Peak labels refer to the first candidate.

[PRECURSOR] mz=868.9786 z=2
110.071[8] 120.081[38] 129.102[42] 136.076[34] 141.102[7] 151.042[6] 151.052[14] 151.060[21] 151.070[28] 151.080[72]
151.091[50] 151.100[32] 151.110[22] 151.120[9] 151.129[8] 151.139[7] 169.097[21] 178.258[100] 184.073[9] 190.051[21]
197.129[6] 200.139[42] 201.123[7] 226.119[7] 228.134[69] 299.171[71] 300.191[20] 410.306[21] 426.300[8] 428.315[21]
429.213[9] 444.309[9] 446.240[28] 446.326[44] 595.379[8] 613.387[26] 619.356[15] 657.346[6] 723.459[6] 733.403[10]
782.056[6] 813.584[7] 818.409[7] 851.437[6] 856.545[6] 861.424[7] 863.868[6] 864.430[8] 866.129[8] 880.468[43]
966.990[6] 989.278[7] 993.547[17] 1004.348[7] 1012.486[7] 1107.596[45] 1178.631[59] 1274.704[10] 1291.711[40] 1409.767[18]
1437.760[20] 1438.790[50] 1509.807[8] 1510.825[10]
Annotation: 299.171: b3 | 228.134: b2 | 1178.631: y10 | 1438.790: y12 | 1107.596: y9 | 880.468: y7 | 200.139: a2 | 1291.711: y11 | 120.081: imm. F | 136.076: imm. Y | 446.240: b4 | 169.097: internal PA | 1437.760: b12 | 300.191: y3 | 1409.767: a12 | 993.547: y8 | 619.356: y5 | 733.403: y6 | 1274.704: b11 | 429.213: b4-NH3 | 1509.807: y13 | 141.102: internal PA-CO
Best candidate: NLAFIANLFNRYPAL, 99%
Molecular formula: C83H125N21O20
Protein match: Plastin-2 (LCP1, P13796)
Protein positions: 363-377
Species: Homo sapiens
Precursor neutral mass: 1735.943 Da

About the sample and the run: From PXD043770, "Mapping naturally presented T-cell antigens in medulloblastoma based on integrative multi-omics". The origin of the sample is Homo sapiens. Experimental condition: material: brain tumor tissue; clinical group: medulloblastoma; extract: HLA class II immunoprecipitation (Tü39 and L243). No protease step here; the peptides were measured undigested. These are HCD spectra acquired on Orbitrap Fusion Lumos.